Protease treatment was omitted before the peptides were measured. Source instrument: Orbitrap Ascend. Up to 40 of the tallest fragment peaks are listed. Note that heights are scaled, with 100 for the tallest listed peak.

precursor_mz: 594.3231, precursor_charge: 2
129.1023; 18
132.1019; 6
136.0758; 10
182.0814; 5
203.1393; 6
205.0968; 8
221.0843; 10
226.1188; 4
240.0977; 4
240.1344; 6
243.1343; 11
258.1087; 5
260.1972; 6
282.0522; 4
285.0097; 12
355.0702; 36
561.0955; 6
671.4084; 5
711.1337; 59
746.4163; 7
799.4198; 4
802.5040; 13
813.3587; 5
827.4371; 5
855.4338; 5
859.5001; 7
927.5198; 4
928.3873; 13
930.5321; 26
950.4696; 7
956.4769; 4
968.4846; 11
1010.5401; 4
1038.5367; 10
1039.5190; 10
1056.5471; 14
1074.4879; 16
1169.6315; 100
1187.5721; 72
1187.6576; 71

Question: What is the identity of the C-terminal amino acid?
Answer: Leucine or isoleucine, symbol L/I.

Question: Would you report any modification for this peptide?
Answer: The answer is no.

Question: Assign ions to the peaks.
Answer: y1+ +L = 132.1019 | y2+ +A = 203.1393 | y7+ = 746.4163 | y8+ +L = 859.5001 | y9+ +A = 930.5321 | b2+ +QE = 258.1087 | b10+ = 1056.5471 | b2-H2O+ = 240.0977 | b9-NH3+ = 968.4846 | b10-H2O+ = 1038.5367 | b10-NH3+ = 1039.5190

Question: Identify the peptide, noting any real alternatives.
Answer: QEALQRASTAL (99%)

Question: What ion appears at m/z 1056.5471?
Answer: The ion b10+ accounts for m/z 1056.5471: the first 10 residues (QEALQRASTA), charge 1+.